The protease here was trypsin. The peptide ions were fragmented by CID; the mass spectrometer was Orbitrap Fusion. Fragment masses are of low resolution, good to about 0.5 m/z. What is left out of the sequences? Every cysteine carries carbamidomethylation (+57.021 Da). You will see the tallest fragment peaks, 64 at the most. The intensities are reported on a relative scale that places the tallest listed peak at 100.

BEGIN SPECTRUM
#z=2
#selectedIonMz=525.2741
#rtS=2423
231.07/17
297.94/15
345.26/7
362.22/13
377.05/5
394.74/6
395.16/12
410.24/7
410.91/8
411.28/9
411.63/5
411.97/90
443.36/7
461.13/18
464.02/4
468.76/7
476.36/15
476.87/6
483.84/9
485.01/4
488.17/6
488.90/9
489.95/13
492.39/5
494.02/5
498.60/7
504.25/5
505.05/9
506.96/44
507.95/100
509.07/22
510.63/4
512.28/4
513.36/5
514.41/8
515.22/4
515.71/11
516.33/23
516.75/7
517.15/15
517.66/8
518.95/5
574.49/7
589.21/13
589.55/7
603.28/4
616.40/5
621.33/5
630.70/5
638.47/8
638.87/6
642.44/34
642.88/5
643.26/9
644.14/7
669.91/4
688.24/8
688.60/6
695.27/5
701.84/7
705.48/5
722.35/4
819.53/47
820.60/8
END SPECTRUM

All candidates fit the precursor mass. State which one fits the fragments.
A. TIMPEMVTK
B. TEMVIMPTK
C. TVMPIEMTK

Choice B (TEMVIMPTK).

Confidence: 99%
Assigned peaks: 231.07 -> b2, 345.26 -> y3, 362.22 -> b3, 461.13 -> b4, 476.36 -> y4, 516.33 -> precursor-H2O^2, 589.21 -> y5, 705.48 -> b6, 819.53 -> y7, 820.60 -> y7 iso1